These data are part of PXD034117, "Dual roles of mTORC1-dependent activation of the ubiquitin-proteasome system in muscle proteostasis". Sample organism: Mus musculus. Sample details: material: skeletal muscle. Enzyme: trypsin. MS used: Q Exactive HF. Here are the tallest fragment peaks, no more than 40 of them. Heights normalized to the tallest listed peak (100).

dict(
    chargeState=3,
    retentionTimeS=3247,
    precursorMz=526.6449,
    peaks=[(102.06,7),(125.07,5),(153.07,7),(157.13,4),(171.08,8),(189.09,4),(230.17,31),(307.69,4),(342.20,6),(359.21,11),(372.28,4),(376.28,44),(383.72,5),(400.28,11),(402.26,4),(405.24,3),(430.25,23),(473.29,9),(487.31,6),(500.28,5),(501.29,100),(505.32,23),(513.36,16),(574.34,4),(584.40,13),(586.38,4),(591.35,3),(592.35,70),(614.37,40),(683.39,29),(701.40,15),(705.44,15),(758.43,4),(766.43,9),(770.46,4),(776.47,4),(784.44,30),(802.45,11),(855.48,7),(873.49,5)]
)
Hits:
1) [+229.1629]-EAALSTALSEK[+229.1629] (very strong)
Modified residues: a TMT 6/10/11-plex tag on the N-terminus and a TMT 6/10/11-plex tag on K11
Explained intensity: 83%
Bonds covered: 10 of 10
Organism: Mus musculus
Fragment assignments: E immonium = 102.06; int. ST-H2O = 171.08; int. ST = 189.09; tag ion = 230.17; b1 = 359.21; y1 = 376.28; a2 = 402.26; b2 = 430.25; a3 = 473.29; y2-H2O = 487.31; b3 = 501.29; y2 = 505.32; y3-H2O = 574.34; a4 = 586.38; y3 = 592.35; b4 = 614.37; b5-H2O = 683.39; b5 = 701.40; y4 = 705.44; y5 = 776.47; b6-H2O = 784.44; b6 = 802.45; b7-H2O = 855.48; b7 = 873.49